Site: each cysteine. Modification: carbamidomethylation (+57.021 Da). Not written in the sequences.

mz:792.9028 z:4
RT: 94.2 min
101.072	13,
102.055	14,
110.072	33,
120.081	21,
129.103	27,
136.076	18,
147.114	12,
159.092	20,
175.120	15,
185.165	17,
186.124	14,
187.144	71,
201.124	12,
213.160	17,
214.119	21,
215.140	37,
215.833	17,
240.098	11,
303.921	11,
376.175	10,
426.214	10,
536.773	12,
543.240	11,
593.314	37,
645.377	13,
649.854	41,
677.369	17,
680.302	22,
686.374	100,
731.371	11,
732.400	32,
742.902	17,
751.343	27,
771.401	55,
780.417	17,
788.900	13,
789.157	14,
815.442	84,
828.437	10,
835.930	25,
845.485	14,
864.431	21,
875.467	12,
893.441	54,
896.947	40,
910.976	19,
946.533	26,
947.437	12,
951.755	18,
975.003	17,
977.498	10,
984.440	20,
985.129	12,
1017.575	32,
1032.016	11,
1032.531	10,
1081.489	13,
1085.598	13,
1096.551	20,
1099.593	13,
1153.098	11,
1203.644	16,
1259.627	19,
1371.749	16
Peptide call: SVRPAVLQVECHPYLAQNELIAHCHAR 0.90
Calculated monoisotopic mass: 3167.5869 Da; Share of listed intensity explained: 23%; Cleavages seen: 11 of 26; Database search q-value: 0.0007; Measured neutral mass: 3167.582 Da; Cleavage: one end was not made by the enzyme; Stretches of unproven order: S1-H12, P13-L15, C24-A26
Fragment assignments: immonium Q (101.072), immonium E (102.055), immonium H (110.072), immonium Y (136.076), y1 (175.120), y6^2 (376.175), y4 (543.240), y5 (680.302), b19^3 (731.371), y6 (751.343), y7 (864.431), b15^2 (875.467), y15^2 (896.947), b16^2 (910.976), b17^2 (975.003), y8 (977.498), b18^2 (1032.016), b19^2 (1096.551), b20^2 (1153.098)

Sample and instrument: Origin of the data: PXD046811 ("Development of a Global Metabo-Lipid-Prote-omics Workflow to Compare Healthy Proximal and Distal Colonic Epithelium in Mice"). Source species: Mus musculus. Experimental condition: genotype: wild type; health: healthy. Digested with trypsin. Acquired on Q Exactive HF-X with HCD.